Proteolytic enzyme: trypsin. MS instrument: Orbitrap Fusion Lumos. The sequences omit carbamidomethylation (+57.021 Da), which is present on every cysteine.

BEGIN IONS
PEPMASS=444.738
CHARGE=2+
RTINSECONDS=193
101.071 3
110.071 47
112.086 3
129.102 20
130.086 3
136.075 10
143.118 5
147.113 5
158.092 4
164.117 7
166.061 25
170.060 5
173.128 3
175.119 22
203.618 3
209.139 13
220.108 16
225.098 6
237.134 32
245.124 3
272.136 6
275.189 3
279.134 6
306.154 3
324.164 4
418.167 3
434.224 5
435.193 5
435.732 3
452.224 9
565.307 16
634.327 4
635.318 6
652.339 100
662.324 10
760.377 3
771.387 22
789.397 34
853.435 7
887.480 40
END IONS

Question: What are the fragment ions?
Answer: 175.119 (y(1)), 452.224 (y(3)), 565.307 (y(4)), 652.339 (y(5)), 789.397 (y(6)), 237.134 (b(2)), 324.164 (b(3)), 158.092 (y(1)-17), 272.136 (y(2)-17), 435.193 (y(3)-17), 634.327 (y(5)-18), 635.318 (y(5)-17), 771.387 (y(6)-18), 306.154 (b(3)-18), 209.139 (a(2)), 435.732 (p-18^2+), 225.098 (internal-HS), 110.071 (H immonium), 112.086 (R-17 immonium), 136.075 (Y immonium)

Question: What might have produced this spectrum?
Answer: VHSIYNR
How sure: 0.99
Next best: none found

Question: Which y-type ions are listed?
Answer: y1, y3, y4, y5 and y6.

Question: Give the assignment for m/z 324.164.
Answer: At m/z 324.164: b(3), corresponding to the first 3 residues (VHS), charge 1+.

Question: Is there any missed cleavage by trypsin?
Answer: No missed sites.